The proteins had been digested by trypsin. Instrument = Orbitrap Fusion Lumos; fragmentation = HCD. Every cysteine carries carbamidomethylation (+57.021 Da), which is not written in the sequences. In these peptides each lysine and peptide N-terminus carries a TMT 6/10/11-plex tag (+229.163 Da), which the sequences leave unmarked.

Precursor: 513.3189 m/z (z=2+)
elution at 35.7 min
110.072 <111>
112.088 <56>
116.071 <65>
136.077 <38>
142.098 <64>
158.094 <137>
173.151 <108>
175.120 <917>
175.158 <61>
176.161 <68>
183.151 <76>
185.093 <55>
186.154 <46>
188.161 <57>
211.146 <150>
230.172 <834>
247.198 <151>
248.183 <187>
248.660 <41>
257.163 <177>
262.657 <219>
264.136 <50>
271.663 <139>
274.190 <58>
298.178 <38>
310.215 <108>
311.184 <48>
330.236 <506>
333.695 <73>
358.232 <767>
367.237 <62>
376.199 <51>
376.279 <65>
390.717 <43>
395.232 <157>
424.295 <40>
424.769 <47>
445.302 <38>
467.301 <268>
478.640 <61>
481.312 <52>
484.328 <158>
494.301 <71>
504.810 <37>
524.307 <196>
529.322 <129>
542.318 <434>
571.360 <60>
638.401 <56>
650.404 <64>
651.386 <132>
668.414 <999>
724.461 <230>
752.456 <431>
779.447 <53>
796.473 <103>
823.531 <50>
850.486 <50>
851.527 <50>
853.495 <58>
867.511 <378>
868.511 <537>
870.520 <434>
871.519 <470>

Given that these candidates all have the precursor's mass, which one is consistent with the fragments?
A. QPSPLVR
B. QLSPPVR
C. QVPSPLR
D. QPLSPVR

Option A: QPSPLVR.

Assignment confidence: near certain
Fragment ions: y6 at 668.414; y1 at 175.120; tag ion at 230.172; b1 at 358.232; a1 at 330.236; b3 at 542.318; b5 at 752.456; y4-NH3 at 467.301; a5 at 724.461; b3-H2O at 524.307; y2-NH3 at 257.163; y4 at 484.328; internal PSPL at 395.232; internal PL at 211.146; y1-NH3 at 158.094; y6-NH3 at 651.386; internal PLV at 310.215; internal PL-CO at 183.151; internal PSPLV at 494.301; y6-H2O at 650.404; y5 at 571.360; y2 at 274.190; immonium R-NH3 at 112.088; internal PS at 185.093; b6 at 851.527; a6 at 823.531; internal SPL at 298.178; parent-NH3++ at 504.810